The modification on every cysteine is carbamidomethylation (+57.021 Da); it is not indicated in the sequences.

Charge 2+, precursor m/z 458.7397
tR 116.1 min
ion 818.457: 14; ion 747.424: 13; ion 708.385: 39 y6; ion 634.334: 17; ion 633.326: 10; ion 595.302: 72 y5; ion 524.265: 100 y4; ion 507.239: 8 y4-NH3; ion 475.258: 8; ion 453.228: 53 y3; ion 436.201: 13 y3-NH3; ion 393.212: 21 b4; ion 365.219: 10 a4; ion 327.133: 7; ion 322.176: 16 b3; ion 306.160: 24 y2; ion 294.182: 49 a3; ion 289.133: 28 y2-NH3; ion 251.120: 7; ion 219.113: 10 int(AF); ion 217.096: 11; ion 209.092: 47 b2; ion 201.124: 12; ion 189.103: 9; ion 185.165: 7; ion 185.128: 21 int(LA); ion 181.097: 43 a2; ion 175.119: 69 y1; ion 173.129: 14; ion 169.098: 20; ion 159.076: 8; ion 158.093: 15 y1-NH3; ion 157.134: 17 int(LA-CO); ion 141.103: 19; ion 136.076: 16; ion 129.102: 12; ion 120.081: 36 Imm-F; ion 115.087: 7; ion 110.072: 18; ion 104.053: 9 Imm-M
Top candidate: [Gln->pyro-Glu]-QPLAAFMR
Probability: 99%
Precursor mass error: +1.3 ppm
Matched intensity: 75%
Backbone bonds with an ion: 6 of 7
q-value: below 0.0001
Source protein: PTS IIA-like nitrogen-regulatory protein (ptsN, Q1LRP0)
Residues: 88-95
Species: Cupriavidus metallidurans
Neutral mass: 915.465 Da

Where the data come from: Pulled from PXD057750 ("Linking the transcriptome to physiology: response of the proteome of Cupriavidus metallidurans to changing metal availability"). Sample from Cupriavidus metallidurans CH34. Sample conditions: medium: Tris-buffered mineral salt medium with sodium gluconate. Protease: trypsin. For these measurements the instrument was Orbitrap Exploris 480 and fragmentation was done by HCD.